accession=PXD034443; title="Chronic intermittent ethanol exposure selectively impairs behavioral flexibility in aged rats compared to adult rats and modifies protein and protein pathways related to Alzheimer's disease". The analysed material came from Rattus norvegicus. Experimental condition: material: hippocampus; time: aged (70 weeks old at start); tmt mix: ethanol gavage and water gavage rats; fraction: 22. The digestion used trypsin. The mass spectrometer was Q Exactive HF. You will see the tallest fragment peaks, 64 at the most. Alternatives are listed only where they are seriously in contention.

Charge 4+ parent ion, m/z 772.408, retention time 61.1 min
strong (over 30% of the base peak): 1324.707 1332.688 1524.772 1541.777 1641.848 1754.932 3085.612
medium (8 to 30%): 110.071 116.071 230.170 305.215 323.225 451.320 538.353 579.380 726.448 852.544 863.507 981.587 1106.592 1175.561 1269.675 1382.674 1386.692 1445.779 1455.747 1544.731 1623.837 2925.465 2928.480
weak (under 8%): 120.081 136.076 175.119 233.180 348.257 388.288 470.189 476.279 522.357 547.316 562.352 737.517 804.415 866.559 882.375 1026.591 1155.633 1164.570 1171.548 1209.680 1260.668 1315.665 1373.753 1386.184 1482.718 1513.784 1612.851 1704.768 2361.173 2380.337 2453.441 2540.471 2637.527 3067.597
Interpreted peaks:
110.071 → imm(H)
120.081 → imm(F)
305.215 → intact tag
451.320 → y1
470.189 → internal-PEGGE
562.352 → y2-NH3
579.380 → y2
726.448 → y3
737.517 → b1
852.544 → b2
863.507 → y4
981.587 → b3
1106.592 → y7
1175.561 → y18^2
1209.680 → b5
1315.665 → y9-NH3
1324.707 → b6
1332.688 → y9
1445.779 → y10
1455.747 → b7
1524.772 → b8-H2O
1623.837 → b9-H2O
1641.848 → b9
1754.932 → b10
2361.173 → b16
Putative IDs:
#1 (tmtpro)-K(tmtpro)DEPMDMSVIPEGGEHFQK(tmtpro): 99%
Chemical formula: C117[13C]21H219N27[15N]6O41S2; Bonds covered: 13 of 18; From protein: TP53-binding protein 1 (Tp53bp1, F1M842); Location: 392-410; Taxon: Rattus norvegicus